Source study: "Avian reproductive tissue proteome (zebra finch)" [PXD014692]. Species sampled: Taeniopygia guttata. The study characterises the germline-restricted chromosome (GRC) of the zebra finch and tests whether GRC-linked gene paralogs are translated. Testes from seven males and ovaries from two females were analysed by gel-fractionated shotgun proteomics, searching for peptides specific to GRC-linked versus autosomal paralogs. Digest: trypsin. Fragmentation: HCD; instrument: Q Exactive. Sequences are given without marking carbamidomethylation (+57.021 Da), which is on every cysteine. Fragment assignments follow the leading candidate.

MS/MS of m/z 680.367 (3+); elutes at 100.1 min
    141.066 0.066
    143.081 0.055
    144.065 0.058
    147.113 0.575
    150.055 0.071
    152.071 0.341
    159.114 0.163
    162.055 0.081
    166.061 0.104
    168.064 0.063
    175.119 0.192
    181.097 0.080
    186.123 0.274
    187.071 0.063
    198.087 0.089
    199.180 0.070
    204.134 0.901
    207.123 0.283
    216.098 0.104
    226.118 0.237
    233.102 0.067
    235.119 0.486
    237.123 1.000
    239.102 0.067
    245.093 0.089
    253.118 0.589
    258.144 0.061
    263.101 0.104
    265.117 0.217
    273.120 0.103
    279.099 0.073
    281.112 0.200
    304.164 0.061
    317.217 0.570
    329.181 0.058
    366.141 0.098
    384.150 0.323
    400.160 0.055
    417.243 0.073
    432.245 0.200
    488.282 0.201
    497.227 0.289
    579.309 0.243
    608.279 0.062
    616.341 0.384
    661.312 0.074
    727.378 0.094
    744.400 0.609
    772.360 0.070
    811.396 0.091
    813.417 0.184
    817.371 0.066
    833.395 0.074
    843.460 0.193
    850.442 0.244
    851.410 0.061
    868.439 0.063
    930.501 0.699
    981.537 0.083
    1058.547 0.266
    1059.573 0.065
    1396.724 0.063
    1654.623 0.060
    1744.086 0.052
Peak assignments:
930.501 y8
744.400 y6
616.341 y5
384.150 b4-18
1058.547 y9
850.442 b8-18
488.282 y4
843.460 y7
175.119 y1
273.120 internal-GSQ
727.378 y6-17
981.537 b9
417.243 y3
187.071 b2
304.164 y2
329.181 internal-SQL
Putative IDs:
  EGSQLKPQIQSVQQAIER - confident, 99%
Modifications: none | Formula: C86H147N27O30 | Theoretical neutral mass: 2038.0807 Da | Explained intensity: 29% | Species: Taeniopygia guttata